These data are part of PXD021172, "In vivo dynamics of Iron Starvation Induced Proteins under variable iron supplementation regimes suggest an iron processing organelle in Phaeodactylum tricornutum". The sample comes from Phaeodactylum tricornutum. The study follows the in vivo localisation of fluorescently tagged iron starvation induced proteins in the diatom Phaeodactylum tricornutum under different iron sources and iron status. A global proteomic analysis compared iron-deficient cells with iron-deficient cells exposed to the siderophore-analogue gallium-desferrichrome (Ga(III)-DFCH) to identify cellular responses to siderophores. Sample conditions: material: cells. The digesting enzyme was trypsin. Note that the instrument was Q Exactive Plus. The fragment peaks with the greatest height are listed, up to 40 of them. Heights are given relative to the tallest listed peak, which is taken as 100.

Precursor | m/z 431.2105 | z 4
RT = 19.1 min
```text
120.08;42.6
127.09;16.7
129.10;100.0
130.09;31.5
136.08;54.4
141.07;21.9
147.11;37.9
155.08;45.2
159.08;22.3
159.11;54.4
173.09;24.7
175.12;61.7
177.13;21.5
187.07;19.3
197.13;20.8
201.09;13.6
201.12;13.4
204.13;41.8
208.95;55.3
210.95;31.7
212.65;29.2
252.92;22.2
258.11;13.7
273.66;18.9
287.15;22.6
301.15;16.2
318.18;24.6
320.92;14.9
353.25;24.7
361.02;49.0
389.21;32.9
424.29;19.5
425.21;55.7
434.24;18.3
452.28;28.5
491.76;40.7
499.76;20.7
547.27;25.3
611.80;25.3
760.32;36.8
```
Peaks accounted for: Imm-F = 120.08, y(1) = 175.12, y(4)++ = 273.66, b(2)-NH3 = 287.15, y(7)++ = 425.21, b(6) = 760.32
Matches:
  FRPEDDISTDSQRR, probability 90%
Modifications: none
Calculated monoisotopic mass: 1720.8129 Da
Intensity explained: 19%
Backbone bonds with an ion: 4 of 13
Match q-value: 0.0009
Source protein: subtilisin (PTTT1_LOCUS53705, A0A8J9TFG4)
Observed mass: 1720.813 Da